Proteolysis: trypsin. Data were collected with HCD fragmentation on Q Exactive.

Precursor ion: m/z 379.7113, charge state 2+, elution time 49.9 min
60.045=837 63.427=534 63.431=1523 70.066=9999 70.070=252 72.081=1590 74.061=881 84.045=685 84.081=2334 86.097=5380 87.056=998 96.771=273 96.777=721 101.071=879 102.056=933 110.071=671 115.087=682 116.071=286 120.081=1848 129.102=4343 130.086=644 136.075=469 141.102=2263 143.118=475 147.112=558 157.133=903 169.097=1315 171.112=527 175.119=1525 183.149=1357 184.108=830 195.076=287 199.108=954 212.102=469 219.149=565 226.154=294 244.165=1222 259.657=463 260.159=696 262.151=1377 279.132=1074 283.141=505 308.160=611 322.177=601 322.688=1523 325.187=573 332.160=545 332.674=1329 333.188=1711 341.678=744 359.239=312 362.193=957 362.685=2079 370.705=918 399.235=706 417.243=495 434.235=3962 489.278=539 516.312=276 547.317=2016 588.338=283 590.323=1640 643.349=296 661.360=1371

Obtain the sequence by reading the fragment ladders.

Precursor m/z 379.7113, charge 2+, neutral mass 757.408 Da.

y series | from C-terminus | start H2O + H+ (19.018):
y1 175.119: +156.101 = R
y2 262.151: +87.032 = S
y3 333.188: +71.037 = A
y4 434.235: +101.047 = T
y5 547.317: +113.082 = L/I
The gap from the last y ion to the whole peptide (MH+) is 211.10, which corresponds to a gap that could be N + P

In the b series, reading runs from the N-terminus and begins at a proton (1.007):
b2 212.102: +211.095 = a gap that could be N + P
b3 325.187: +113.085 = L/I

So far the sequence reads {211.095}LTASR, with masses in place of the unread parts. Read L as L or I.

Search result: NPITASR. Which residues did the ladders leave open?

NP weighs 211.096, for the gap of 211.095.
Calculated mass 757.408 Da; observed 757.408 Da.

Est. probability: 0.99
Fragment annotation:
70.07 → immonium P
86.10 → immonium L/I
434.24 → y4
547.32 → y5
333.19 → y3
175.12 → y1
322.69 → y6++
262.15 → y2
87.06 → a1
370.71 → parent-H2O++
74.06 → immonium T
60.05 → immonium S
184.11 → a2
308.16 → b3-NH3
325.19 → b3
212.10 → b2
195.08 → b2-NH3